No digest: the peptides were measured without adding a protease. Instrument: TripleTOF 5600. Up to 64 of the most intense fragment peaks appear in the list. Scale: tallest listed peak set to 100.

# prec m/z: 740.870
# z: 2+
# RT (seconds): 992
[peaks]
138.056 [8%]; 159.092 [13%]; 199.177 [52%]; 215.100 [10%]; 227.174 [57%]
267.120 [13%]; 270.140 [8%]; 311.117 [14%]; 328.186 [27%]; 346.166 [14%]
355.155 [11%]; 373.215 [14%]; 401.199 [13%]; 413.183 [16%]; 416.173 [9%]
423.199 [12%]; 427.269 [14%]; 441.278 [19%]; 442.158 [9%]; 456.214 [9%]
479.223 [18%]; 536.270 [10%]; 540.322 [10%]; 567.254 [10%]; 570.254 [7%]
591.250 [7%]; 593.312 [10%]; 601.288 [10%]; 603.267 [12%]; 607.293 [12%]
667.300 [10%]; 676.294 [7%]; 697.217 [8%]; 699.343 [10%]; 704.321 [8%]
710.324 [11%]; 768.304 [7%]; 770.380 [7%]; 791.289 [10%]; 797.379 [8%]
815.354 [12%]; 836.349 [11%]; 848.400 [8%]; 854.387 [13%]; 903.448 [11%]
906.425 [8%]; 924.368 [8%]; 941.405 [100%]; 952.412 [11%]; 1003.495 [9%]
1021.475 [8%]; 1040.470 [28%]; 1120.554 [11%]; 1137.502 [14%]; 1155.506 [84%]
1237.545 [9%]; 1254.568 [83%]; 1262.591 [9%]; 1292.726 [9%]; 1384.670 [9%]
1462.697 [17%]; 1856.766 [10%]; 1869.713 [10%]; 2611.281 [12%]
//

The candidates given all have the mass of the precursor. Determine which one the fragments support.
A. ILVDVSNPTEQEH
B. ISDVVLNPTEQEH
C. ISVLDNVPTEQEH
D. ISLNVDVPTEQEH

A fits best. A count of matched b and y ions gives 8 for A, 2 for B, 1 for C and 1 for D.

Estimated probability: 99%
What each peak is: 413.18 y3, 854.39 y7, 941.41 y8, 1040.47 y9, 1155.51 y10, 1254.57 y11, 227.17 b2, 441.28 b4, 836.35 y7-H2O, 924.37 y8-NH3, 1137.50 y10-H2O, 1237.55 y11-NH3, 199.18 a2, 328.19 internal-LVD, 456.21 internal-PTEQ